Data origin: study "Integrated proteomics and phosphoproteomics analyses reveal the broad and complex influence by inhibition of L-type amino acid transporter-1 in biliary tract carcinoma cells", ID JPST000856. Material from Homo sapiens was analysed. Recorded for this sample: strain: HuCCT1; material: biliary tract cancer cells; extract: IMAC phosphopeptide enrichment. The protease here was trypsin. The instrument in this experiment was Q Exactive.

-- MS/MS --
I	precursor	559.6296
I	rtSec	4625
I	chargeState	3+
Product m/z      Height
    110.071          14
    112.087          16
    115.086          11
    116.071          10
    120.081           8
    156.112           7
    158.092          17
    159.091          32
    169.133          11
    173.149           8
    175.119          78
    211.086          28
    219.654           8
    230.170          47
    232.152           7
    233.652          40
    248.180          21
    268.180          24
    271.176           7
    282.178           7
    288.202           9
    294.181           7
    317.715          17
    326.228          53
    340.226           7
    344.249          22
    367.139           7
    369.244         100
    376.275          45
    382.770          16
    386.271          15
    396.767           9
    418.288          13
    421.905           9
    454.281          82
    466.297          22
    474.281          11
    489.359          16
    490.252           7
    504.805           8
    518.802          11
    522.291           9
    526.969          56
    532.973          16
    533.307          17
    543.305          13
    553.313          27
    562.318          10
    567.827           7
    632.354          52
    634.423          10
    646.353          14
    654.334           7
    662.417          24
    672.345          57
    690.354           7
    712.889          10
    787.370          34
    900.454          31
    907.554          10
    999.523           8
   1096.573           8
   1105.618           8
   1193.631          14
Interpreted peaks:
mz,ion
175.12,y(1)+
288.20,y(2)+
474.28,y(3)+
386.27,b(1)+
340.23,b(4)++
396.77,b(5)++
907.55,b(6)+
454.28,b(6)++
518.80,b(7)++
158.09,y(1)-NH3+
271.18,y(2)-NH3+
543.31,y(4)-H3PO4+
672.35,y(5)-H3PO4+
787.37,y(6)-H3PO4+
900.45,y(7)-H3PO4+
999.52,y(8)-H3PO4+
1096.57,y(9)-H3PO4+
1193.63,y(10)-H3PO4+
466.30,b(2)-NH3+
233.65,b(2)-NH3++
282.18,b(3)-NH3++
662.42,b(4)-NH3+
1105.62,b(8)-H3PO4+
553.31,b(8)-H3PO4++
646.35,b(9)-H3PO4++
526.97,parent-H3PO4+++
294.18,PPV internal
522.29,PPVLD internal
112.09,imm(R-NH3)
159.09,imm(W)
230.17,intact tag
Rank 1: [+229.1629]-RPPVLDES[+79.9663]WIR (0.99)
Precursor mass error: +1.2 ppm | Explained intensity: 55% | Bond coverage: 8 of 10 | Species: Homo sapiens | Measured neutral mass: 1675.867 Da | Order taken from the database: P2-V4